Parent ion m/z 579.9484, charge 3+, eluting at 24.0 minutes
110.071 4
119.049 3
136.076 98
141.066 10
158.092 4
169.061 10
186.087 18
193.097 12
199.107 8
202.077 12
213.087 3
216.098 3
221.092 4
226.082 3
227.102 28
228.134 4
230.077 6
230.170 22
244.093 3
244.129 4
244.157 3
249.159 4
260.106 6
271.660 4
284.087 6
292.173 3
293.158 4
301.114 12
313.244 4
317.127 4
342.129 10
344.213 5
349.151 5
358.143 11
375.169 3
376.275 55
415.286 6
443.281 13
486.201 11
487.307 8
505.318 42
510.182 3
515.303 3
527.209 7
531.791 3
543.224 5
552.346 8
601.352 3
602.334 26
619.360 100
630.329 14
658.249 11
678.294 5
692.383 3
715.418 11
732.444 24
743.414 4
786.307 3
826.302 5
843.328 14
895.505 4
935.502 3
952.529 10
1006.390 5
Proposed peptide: ANDPEMQGYINEK(+229.16) - confident
Modifications: a TMT 6/10/11-plex tag on K13; Formula: C71[13C]4H117N18[15N]O26S; Explained intensity: 85%; Protein match: Gliding motility lipoprotein GldJ (gldJ, A0AAD0YV76); Order not shown by the fragments: A1-N2, P4-E5
Fragment matches:
110.071 4 ?
119.049 3 ?
136.076 98 imm. Y
141.066 10 ?
158.092 4 a2
169.061 10 b2-NH3
186.087 18 b2
193.097 12 int. GY-CO
199.107 8 int. PE-CO
202.077 12 ?
213.087 3 int. DP
216.098 3 int. NE-CO
221.092 4 int. GY
226.082 3 int. NE-H2O
227.102 28 int. PE
228.134 4 int. IN
230.077 6 int. ND
230.170 22 whole tag
244.093 3 int. NE
244.129 4 ?
244.157 3 y2-H2O++
249.159 4 ?
260.106 6 int. MQ
271.660 4 ?
284.087 6 b3-NH3
292.173 3 ?
293.158 4 ?
301.114 12 b3
313.244 4 ?
317.127 4 int. MQG
342.129 10 int. DPE
344.213 5 ?
349.151 5 int. QGY
358.143 11 int. PEM
375.169 3 ?
376.275 55 y1
415.286 6 ?
443.281 13 ?
486.201 11 int. PEMQ
487.307 8 y2-H2O
505.318 42 y2
510.182 3 b5-NH3
515.303 3 ?
527.209 7 b5
531.791 3 y7-H2O++
543.224 5 int. PEMQG
552.346 8 ?
601.352 3 y3-H2O
602.334 26 y3-NH3
619.360 100 y3
630.329 14 ?
658.249 11 b6
678.294 5 ?
692.383 3 ?
715.418 11 y4-NH3
732.444 24 y4
743.414 4 ?
786.307 3 b7
826.302 5 b8-NH3
843.328 14 b8
895.505 4 y5
935.502 3 y6-NH3
952.529 10 y6
1006.390 5 b9

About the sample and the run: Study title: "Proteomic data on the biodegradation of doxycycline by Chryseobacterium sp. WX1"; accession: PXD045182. The material is from Chryseobacterium sp. P567. The sample: strain: WX1; material: cells; time: 24 h; medium: doxycycline degradation medium. Protease for the digest: trypsin. Setup: Orbitrap Exploris 480, HCD.